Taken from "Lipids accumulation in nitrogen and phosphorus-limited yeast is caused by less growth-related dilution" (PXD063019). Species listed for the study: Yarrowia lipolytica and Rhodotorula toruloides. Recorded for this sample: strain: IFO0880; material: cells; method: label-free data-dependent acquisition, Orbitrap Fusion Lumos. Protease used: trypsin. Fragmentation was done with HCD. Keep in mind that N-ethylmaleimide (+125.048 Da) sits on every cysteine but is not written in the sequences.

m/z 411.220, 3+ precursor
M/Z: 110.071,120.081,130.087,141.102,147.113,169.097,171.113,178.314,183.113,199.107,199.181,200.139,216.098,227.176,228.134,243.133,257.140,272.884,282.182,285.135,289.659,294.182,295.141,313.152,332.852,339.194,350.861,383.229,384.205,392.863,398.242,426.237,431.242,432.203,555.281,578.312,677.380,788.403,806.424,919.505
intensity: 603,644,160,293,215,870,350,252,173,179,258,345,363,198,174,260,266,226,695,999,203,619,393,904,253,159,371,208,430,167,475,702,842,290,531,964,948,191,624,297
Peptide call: PTNLEVFHFK
Certainty: confident, 99%
Molecular formula: C59H86N14O15 | Monoisotopic mass: 1230.6397 Da | Cleavages seen: 8 of 9 | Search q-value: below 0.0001 | Observed mass: 1230.638 Da | Peptide ends: one end was not made by the enzyme | Residues the ladder does not order: P1-T2
Ion assignments: 110.07 = immonium H, 120.08 = immonium F, 130.09 = y1-17, 147.11 = y1, 171.11 = a2, 199.11 = b2, 200.14 = internal NL-28, 216.10 = internal TN, 228.13 = internal NL, 243.13 = internal LE, 257.14 = internal FH-28, 285.14 = internal FH, 289.66 = y4^2+, 294.18 = y2, 295.14 = b3-18, 313.15 = b3, 339.19 = y5^2+, 384.21 = internal VFH, 398.24 = a4, 426.24 = b4, 431.24 = y3, 432.20 = internal FHF, 555.28 = b5, 578.31 = y4, 677.38 = y5, 806.42 = y6, 919.51 = y7